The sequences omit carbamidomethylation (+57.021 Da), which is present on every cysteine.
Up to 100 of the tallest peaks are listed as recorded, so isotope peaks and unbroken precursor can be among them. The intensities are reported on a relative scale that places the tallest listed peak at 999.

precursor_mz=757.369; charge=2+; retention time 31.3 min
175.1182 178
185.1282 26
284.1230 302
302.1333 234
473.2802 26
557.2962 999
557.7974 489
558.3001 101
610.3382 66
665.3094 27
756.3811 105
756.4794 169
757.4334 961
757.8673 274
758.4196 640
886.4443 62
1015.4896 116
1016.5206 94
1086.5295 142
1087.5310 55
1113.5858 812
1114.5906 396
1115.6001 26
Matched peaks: 175.1182 -> y1, 185.1282 -> b2, 473.2802 -> y4, 610.3382 -> y5, 665.3094 -> y11 2+, 886.4443 -> y7, 1015.4896 -> y8, 1086.5295 -> y9, 1087.5310 -> y9 13C
Proposed peptides:
1. LADQAEEFHNLAR - 90%
Modifications: none; Bonds covered: 7 of 12; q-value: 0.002; Residues the ladder does not order: L1-A2, D3-Q4, E7-F8, N10-A12

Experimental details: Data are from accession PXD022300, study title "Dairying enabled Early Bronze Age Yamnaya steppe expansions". Protease used: trypsin. The experiment used Q Exactive HF as its mass spectrometer.